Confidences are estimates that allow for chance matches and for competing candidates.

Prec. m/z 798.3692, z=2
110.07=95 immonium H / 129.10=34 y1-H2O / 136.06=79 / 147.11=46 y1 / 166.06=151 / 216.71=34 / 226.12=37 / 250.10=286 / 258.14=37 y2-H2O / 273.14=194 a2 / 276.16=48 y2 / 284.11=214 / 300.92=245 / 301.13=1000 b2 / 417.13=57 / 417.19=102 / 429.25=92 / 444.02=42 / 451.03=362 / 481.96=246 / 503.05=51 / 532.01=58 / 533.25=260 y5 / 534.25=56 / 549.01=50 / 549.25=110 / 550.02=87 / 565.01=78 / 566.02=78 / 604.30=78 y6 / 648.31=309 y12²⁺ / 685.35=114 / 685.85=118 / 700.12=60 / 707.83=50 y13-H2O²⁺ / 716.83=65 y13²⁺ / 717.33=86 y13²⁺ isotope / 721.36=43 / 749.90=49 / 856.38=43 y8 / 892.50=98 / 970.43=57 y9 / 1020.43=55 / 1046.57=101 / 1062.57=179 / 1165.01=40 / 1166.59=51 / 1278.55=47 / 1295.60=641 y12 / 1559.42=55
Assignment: YHPDLNHDAGAEEK 99%
Molecular formula: C68H98N20O25
Precursor error: +14.2 ppm
Intensity explained: 46%
Bonds covered: 8 of 13
Residues the ladder does not order: P3-L5, H7-D8, G10-E12

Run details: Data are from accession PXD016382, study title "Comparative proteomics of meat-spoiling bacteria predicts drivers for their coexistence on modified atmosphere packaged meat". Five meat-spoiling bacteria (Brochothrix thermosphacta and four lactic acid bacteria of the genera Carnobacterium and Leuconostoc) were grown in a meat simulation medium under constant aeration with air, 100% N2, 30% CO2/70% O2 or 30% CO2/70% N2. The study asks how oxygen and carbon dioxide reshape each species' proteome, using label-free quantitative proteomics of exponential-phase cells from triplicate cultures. Recorded for this sample: material: bacterial cells; medium: meat simulation medium; time: exponential growth phase. Digestion: trypsin. Precursors were fragmented using HCD; instrument: Q Exactive HF-X.